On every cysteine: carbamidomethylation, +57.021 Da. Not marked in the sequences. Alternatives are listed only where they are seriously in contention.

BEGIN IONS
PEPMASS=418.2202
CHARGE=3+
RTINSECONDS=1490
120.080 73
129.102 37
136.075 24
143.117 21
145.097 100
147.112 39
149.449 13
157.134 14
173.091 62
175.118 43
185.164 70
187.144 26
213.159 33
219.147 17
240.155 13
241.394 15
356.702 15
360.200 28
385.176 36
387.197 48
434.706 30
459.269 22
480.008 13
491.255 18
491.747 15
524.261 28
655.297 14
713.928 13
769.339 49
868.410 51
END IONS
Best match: TAVIVNMHPDR - 99%
Modifications: none
Molecular formula: C53H89N17O16S
Theoretical neutral mass: 1251.6394 Da
Error: -0.5 ppm
Share of listed intensity explained: 59%
Bonds covered: 8 of 10
Order not shown by the fragments: T1-A2, P9-D10
Matched peaks:
175.118 → y1
387.197 → y3
524.261 → y4
655.297 → y5
769.339 → y6
385.176 → y6^2+
868.410 → y7
434.706 → y7^2+
491.255 → y8^2+
173.091 → b2
145.097 → a2
185.164 → internal-VI-CO
213.159 → internal-VI

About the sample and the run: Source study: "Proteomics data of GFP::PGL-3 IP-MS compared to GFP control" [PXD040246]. Sample: Caenorhabditis elegans. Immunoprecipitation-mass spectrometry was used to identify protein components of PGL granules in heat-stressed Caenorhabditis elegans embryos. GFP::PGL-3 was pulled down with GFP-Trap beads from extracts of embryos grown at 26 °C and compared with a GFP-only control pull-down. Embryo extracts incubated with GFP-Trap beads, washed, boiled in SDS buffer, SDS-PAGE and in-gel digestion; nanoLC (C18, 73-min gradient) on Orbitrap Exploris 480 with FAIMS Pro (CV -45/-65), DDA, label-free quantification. Sample conditions: material: embryos; treatment: heat stress (26 °C); extract: GFP-Trap immunoprecipitation. Digestion: trypsin. Measured on Orbitrap Exploris 480 (HCD).